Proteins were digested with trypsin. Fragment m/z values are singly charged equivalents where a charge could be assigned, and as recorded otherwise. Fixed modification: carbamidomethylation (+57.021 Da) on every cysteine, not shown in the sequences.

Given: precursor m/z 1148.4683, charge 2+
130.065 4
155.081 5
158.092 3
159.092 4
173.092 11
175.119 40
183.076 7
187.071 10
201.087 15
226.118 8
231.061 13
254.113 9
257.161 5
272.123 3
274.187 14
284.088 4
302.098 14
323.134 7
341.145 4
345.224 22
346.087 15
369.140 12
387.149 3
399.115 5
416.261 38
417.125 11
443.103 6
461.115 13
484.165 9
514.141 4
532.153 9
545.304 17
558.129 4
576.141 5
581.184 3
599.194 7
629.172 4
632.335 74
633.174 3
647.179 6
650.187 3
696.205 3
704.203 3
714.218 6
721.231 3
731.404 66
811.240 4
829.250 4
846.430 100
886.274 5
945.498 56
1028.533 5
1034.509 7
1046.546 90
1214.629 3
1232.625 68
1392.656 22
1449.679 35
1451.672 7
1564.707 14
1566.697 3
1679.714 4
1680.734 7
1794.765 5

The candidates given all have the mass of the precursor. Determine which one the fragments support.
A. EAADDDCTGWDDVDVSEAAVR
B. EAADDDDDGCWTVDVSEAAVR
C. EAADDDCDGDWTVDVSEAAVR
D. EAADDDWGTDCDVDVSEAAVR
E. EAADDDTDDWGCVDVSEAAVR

It's B: EAADDDDDGCWTVDVSEAAVR. b and y ions matched to peaks: 14 for A, 18 for B, 16 for C, 14 for D and 14 for E.

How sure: 99%
Annotated peaks: 175.119: y1, 274.187: y2, 345.224: y3, 416.261: y4, 545.304: y5, 632.335: y6, 731.404: y7, 846.430: y8, 945.498: y9, 1046.546: y10, 1232.625: y11, 1392.656: y12, 1449.679: y13, 1564.707: y14, 1794.765: y16, 201.087: b2, 272.123: b3, 387.149: b4, 158.092: y1-17, 257.161: y2-17, 1028.533: y10-18, 183.076: b2-18, 254.113: b3-18, 369.140: b4-18, 484.165: b5-18, 599.194: b6-18, 714.218: b7-18, 829.250: b8-18, 886.274: b9-18, 173.092: a2, 187.071: AD internal, 231.061: DD internal, 302.098: ADD internal, 346.087: DDD internal, 417.125: ADDD internal, 461.115: DDDD internal, 159.092: imm. W